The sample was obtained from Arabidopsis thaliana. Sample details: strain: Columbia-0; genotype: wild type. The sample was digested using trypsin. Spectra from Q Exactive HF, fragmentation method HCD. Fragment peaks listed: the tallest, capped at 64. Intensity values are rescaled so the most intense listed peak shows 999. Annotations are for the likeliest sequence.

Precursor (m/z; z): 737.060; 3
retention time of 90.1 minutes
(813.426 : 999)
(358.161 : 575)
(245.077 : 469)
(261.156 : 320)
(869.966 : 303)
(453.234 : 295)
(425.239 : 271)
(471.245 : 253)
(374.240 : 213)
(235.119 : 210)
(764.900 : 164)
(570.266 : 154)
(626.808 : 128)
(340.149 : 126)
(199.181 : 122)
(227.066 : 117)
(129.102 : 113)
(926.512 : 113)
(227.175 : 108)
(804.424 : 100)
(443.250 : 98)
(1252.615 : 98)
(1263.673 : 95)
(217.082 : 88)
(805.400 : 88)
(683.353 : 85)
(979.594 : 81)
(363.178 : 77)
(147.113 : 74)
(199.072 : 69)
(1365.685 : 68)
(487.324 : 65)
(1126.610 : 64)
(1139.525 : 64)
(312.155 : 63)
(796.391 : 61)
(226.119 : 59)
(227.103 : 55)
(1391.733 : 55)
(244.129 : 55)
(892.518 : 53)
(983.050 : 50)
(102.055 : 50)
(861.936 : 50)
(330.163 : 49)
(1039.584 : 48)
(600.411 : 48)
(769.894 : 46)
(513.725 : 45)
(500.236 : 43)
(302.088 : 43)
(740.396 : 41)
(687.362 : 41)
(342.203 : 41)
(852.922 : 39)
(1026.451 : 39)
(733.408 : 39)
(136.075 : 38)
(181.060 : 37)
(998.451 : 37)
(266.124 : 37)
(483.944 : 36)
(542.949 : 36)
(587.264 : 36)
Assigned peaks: 147.113 (y1 +K), 261.156 (y2 +N), 374.240 (y3 +I), 487.324 (y4 +I), 600.411 (y5 +L), 892.518 (y7 +YE), 1039.584 (y8 +F), 1126.610 (y9 +S), 1263.673 (y10 +H), 1391.733 (y11 +Q), 764.900 (y12++ +H), 813.426 (y13++ +P), 869.966 (y14++ +I), 926.512 (y15++ +I), 983.050 (y16++ +L), 245.077 (b2 +ED), 358.161 (b3 +L), 471.245 (b4 +I), 861.936 (b14++), 129.102 (y1-H2O), 244.129 (y2-NH3), 687.362 (y11-H2O++), 804.424 (y13-H2O++), 227.066 (b2-H2O), 340.149 (b3-H2O), 453.234 (b4-H2O), 852.922 (b14-H2O++), 102.055 (a1), 217.082 (a2), 330.163 (a3), 443.250 (a4), 199.181 (internal-LI-CO), 227.175 (internal-LI), 235.119 (internal-PH), 266.124 (internal-HQ), 342.203 (internal-DLI), 363.178 (internal-PHQ), 500.236 (internal-PHQH), 587.264 (internal-PHQHS), 136.075 (immonium Y)
Top hit: EDLIIPHQHSFYELIINK - 99%
Formula: C103H157N25O29
Intensity explained: 77%
From protein: Protein XAP5 CIRCADIAN TIMEKEEPER (XCT, Q8H110)
Organism: Arabidopsis thaliana
Order taken from the database: E1-D2, Y12-E13